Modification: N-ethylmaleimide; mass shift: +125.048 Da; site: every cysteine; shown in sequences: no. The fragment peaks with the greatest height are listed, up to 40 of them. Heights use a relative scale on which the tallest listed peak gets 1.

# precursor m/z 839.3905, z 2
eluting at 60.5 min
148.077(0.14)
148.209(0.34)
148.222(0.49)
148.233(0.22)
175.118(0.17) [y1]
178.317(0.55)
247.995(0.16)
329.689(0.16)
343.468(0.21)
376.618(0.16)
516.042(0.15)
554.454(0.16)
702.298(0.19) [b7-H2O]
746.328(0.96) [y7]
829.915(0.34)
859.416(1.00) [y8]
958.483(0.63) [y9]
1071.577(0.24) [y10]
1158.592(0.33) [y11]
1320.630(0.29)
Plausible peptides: {"TDDSTSLVLGAGGTCR": 0.90}
Modifications: only the fixed ones | Formula: C67H112N20O28S | Mass error: -0.7 ppm | Explained intensity: 51% | Neutral mass: 1676.766 Da | Residues whose order the peaks leave open: T1-T5, G10-C15

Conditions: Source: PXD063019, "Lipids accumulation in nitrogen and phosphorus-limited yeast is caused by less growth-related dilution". Species in the dataset: Yarrowia lipolytica and Rhodotorula toruloides. Experimental condition: strain: IFO0880; material: cells; method: label-free data-dependent acquisition, Orbitrap Fusion Lumos. The protease used was trypsin. Precursor fragmentation: HCD.